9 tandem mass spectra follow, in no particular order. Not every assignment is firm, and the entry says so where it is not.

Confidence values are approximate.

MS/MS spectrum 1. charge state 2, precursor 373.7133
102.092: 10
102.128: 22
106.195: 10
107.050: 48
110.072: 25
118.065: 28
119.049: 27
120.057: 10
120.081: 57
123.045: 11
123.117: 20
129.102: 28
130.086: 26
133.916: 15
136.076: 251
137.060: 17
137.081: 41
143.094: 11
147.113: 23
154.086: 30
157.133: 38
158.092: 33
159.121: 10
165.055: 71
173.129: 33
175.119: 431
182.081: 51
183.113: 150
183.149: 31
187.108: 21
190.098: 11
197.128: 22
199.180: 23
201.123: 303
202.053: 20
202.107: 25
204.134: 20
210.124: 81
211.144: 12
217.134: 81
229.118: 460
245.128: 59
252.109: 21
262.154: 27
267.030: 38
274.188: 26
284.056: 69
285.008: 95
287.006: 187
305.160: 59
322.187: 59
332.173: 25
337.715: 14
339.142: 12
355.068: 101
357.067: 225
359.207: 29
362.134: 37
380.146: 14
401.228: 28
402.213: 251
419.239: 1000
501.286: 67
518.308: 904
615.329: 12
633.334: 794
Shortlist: none found

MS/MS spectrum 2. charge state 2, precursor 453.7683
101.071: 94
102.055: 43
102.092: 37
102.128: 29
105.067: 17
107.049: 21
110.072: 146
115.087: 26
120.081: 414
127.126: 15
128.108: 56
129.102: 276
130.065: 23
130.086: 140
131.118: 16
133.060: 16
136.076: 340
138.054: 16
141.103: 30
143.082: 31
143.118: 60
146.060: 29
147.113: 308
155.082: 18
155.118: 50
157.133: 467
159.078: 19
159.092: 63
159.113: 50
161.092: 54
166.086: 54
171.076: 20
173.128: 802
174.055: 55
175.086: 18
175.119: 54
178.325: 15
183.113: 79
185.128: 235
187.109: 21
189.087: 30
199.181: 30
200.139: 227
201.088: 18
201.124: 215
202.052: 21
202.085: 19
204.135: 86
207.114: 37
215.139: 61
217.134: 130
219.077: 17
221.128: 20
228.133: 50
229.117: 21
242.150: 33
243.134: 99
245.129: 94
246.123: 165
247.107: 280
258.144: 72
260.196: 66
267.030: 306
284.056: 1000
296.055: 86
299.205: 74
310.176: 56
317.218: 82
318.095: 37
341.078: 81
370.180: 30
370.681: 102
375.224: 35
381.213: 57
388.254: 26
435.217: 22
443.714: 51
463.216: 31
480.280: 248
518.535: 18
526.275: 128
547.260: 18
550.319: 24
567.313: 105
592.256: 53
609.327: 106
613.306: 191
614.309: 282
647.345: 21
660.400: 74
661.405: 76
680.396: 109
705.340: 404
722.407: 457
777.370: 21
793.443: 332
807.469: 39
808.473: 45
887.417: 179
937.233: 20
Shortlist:
1. LALEYGIK [98%]
Calculated mass: 905.5222 Da | Order not shown by the fragments: none
Peak identities: a2+ = 157.13 | y6+ = 722.41 | immonium Y = 136.08 | y7+ = 793.44 | y1+ = 147.11 | y1-H2O+ = 129.10 | y4+ = 480.28 | b2+ = 185.13 | y1-NH3+ = 130.09 | y5+ = 609.33 | y3+ = 317.22 | y3-H2O+ = 299.21 | y2+ = 260.20 | immonium E = 102.06 | internal LEYG = 463.22 | b6+ = 647.35

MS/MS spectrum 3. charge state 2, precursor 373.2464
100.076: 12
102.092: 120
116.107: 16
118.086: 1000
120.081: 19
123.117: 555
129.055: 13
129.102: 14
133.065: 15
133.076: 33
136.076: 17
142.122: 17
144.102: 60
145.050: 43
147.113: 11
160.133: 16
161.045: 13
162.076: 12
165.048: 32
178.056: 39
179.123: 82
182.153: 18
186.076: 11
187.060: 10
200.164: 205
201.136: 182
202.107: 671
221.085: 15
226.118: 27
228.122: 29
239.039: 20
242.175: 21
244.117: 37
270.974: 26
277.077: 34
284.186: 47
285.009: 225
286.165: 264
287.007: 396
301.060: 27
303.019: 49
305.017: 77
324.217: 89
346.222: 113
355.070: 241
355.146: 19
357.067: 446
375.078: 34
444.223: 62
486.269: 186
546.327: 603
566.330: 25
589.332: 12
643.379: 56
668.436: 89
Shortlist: no confident match

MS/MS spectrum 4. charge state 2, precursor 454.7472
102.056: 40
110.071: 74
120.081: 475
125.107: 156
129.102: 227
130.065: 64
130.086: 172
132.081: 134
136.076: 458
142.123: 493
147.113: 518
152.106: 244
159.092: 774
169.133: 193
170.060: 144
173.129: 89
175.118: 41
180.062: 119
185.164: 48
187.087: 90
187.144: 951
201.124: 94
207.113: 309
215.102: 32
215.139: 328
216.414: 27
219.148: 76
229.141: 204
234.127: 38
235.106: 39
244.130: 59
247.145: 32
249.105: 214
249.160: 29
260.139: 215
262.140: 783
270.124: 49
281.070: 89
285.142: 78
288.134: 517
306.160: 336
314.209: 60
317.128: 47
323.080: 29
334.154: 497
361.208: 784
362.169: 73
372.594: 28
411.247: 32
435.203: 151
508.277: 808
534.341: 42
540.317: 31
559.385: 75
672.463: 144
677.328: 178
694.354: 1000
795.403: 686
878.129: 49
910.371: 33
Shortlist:
1. LTWFVDK [98%]
Calculated mass: 907.4804 Da | Order not shown by the fragments: none
Peak identities: y5+ = 694.35 | a2+ = 187.14 | y4+ = 508.28 | y3+ = 361.21 | y2+ = 262.14 | immonium W = 159.09 | y6+ = 795.40 | y1+ = 147.11 | internal TW = 288.13 | internal WF = 334.15 | immonium F = 120.08 | internal WF-CO = 306.16 | b2+ = 215.14 | y1-H2O+ = 129.10 | internal TW-CO = 260.14 | y5-NH3+ = 677.33 | y1-NH3+ = 130.09 | internal TWF = 435.20 | internal FV-CO = 219.15 | internal FVD = 362.17 | y2-H2O+ = 244.13 | internal TW-H2O = 270.12 | internal VD = 215.10 | internal FV = 247.15

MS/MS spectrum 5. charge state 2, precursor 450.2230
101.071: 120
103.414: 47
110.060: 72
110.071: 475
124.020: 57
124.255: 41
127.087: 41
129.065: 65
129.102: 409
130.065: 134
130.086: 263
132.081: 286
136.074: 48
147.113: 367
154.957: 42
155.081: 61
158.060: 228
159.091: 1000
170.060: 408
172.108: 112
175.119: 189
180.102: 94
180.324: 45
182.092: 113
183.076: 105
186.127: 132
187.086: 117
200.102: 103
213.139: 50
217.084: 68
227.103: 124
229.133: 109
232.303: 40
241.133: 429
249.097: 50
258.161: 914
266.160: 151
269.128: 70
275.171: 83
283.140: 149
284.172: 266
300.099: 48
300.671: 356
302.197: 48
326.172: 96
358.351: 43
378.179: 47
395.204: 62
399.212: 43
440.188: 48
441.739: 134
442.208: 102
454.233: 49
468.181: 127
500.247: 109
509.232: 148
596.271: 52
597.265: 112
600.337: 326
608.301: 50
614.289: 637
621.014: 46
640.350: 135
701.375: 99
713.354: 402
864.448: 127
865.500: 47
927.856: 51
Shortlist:
1. WVNSEHK [95%]
Calculated mass: 898.4297 Da | Order not shown by the fragments: S4-E5
Peak identities: immonium W = 159.09 | a2+ = 258.16 | y5+ = 614.29 | immonium H = 110.07 | y1-H2O+ = 129.10 | y6+ = 713.35 | y1+ = 147.11 | y2+ = 284.17 | y1-NH3+ = 130.09 | y2-H2O+ = 266.16 | internal NSEH = 468.18 | y5-NH3+ = 597.27 | y4+ = 500.25 | internal SE = 217.08 | y3-H2O+ = 395.20 | y5-H2O+ = 596.27

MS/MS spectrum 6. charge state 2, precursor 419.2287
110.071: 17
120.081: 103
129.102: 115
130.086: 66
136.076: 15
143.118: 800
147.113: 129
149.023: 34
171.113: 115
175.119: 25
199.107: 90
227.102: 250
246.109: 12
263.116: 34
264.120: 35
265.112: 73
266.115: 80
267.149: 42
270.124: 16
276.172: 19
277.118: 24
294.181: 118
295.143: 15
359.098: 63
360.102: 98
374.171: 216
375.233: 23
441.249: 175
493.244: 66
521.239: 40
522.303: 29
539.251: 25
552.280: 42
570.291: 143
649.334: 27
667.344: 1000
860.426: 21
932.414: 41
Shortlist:
1. GLPEFFK [90%]
Calculated mass: 836.4432 Da | Order not shown by the fragments: G1-L2
Peak identities: y5+ = 667.34 | a2+ = 143.12 | internal PE = 227.10 | internal PEF = 374.17 | y3+ = 441.25 | y4+ = 570.29 | y1+ = 147.11 | y2+ = 294.18 | b2+ = 171.11 | y1-H2O+ = 129.10 | immonium F = 120.08 | internal PE-CO = 199.11 | y1-NH3+ = 130.09 | internal FF-CO = 267.15 | y4-H2O+ = 552.28 | internal PEFF = 521.24 | y5-H2O+ = 649.33 | internal EF = 277.12 | y2-H2O+ = 276.17 | internal FF = 295.14

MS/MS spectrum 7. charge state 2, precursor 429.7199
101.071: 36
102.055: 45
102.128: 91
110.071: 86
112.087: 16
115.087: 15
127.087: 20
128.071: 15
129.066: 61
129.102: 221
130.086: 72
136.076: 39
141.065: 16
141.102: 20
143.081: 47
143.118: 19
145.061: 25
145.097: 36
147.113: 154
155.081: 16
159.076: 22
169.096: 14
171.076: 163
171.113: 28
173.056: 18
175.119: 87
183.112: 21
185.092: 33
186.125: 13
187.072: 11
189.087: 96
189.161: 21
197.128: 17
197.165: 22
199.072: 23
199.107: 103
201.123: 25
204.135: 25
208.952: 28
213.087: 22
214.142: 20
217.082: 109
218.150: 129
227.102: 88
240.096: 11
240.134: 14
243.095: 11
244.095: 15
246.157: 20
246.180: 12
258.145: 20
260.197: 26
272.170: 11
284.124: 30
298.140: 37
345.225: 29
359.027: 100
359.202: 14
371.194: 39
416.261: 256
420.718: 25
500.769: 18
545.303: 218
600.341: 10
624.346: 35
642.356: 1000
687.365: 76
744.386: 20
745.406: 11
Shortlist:
1. TDPEAVAR [95%]
Calculated mass: 857.4243 Da | Order not shown by the fragments: T1-D2
Peak identities: y6+ = 642.36 | y4+ = 416.26 | y5+ = 545.30 | b2+ = 217.08 | internal PE-CO = 199.11 | a2+ = 189.09 | internal PE = 227.10 | y1+ = 175.12 | immonium E = 102.06 | internal EAVA = 371.19 | internal PEA = 298.14 | y6-H2O+ = 624.35 | internal DP-CO = 185.09 | y3+ = 345.23 | internal AV = 171.11 | precursor-H2O++ = 420.72 | b2-H2O+ = 199.07 | internal DP = 213.09 | y2+ = 246.16 | internal AV-CO = 143.12 | immonium R-NH3 = 112.09

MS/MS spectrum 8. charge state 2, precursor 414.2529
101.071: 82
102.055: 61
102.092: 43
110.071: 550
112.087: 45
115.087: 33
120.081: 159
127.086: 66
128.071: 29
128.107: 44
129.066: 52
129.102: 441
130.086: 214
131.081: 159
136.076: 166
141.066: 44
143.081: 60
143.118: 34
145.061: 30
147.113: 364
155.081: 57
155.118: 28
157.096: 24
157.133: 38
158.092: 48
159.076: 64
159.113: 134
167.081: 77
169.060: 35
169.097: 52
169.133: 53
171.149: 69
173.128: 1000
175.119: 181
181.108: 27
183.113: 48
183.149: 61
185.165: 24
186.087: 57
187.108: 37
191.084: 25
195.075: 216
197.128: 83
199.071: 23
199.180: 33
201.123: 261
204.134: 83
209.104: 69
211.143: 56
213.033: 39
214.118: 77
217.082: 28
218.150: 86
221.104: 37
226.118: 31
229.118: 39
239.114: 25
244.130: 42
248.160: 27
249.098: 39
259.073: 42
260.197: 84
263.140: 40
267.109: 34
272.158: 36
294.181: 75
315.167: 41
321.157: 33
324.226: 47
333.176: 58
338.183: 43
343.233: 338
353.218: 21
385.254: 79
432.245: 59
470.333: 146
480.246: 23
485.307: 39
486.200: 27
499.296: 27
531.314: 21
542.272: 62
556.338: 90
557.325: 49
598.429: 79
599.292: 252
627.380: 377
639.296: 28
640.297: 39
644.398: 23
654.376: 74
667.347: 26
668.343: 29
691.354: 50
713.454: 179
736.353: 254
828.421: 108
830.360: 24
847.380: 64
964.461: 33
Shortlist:
1. SIAAAAPVK [35%]
2. another sequence or form [65%]
Peak identities: a2+ = 173.13 | y1-H2O+ = 129.10 | y7+ = 627.38 | y1+ = 147.11 | y3+ = 343.23 | b2+ = 201.12 | y1-NH3+ = 130.09 | internal AAA = 214.12 | b2-H2O+ = 183.11 | y5+ = 485.31 | b3+ = 272.16

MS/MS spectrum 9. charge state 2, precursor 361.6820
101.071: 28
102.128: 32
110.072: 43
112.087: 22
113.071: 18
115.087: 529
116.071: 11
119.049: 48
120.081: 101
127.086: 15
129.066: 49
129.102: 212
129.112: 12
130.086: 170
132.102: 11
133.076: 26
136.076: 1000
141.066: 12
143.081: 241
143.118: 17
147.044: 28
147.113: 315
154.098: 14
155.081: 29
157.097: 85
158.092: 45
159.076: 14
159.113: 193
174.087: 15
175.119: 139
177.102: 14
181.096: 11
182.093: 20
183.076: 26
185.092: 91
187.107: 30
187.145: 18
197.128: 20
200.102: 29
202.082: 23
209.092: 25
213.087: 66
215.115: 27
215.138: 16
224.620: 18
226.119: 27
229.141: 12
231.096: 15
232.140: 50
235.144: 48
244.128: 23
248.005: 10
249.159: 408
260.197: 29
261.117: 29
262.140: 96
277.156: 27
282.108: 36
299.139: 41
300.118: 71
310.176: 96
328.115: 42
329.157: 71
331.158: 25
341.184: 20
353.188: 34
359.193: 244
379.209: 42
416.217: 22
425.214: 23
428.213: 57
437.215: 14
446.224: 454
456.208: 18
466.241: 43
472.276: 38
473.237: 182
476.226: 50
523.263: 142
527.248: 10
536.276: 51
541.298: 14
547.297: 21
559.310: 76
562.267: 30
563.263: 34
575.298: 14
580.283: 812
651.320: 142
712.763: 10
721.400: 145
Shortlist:
1. AAGGSFGR [98%]
Calculated mass: 721.3507 Da | Order not shown by the fragments: none
Peak identities: y6+ = 580.28 | a2+ = 115.09 | b2+ = 143.08 | y5+ = 523.26 | y7+ = 651.32 | y1+ = 175.12 | immonium F = 120.08 | y2+ = 232.14 | y1-NH3+ = 158.09 | y4+ = 466.24 | y3+ = 379.21 | y6-H2O+ = 562.27 | b3+ = 200.10 | y2-NH3+ = 215.12 | internal GGS = 202.08 | immonium R-NH3 = 112.09 | b3-H2O+ = 182.09 | y4-H2O++ = 224.62 | immonium R = 129.11

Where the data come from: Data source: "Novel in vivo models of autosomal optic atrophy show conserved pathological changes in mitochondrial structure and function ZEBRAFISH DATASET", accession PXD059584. In terms of species, the sample is from Danio rerio. Sample details: material: larval heads. Cleaved with trypsin. For these measurements the instrument was Q Exactive. Multiply charged fragments may be listed at their singly charged m/z, since the data were charge-deconvoluted.